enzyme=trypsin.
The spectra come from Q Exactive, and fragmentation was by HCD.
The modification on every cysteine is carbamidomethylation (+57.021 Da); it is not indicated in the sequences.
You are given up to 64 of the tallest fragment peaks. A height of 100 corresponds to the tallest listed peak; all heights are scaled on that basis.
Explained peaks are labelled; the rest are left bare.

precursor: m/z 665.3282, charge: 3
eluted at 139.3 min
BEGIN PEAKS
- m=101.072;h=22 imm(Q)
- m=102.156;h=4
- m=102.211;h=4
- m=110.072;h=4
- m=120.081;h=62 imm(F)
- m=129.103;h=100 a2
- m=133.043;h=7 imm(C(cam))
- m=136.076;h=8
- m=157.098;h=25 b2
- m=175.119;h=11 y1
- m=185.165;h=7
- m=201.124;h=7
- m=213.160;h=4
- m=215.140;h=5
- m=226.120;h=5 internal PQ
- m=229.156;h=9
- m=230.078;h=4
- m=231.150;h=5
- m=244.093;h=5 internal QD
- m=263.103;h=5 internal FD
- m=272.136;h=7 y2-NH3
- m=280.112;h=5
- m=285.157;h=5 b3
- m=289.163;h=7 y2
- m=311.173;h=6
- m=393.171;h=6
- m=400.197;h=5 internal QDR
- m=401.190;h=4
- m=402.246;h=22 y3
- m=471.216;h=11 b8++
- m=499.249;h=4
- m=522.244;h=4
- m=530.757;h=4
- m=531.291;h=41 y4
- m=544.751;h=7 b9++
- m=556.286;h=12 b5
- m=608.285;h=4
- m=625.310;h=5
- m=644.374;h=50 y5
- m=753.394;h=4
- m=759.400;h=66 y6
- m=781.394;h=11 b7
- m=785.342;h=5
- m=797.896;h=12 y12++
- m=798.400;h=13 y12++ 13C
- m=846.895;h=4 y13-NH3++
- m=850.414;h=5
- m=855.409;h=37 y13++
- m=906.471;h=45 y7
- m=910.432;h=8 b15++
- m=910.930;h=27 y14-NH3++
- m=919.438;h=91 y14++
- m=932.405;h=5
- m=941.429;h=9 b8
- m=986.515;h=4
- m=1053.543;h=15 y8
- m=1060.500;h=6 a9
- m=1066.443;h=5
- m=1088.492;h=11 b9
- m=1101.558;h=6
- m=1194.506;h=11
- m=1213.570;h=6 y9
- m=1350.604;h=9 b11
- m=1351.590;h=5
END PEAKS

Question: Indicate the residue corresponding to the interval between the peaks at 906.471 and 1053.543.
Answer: The interval measures 147.072 and matches phenylalanine (F), residue mass 147.068.

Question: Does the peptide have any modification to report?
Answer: No modifications to list.

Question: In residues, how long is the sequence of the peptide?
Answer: 16 residues in total.

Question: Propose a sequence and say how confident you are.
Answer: {"GVQDRPQCFFDIEINR": 0.90}

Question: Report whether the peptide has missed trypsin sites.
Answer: None present.

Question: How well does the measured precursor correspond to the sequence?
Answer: m/z (calc) = 665.3231; error = +7.6 ppm.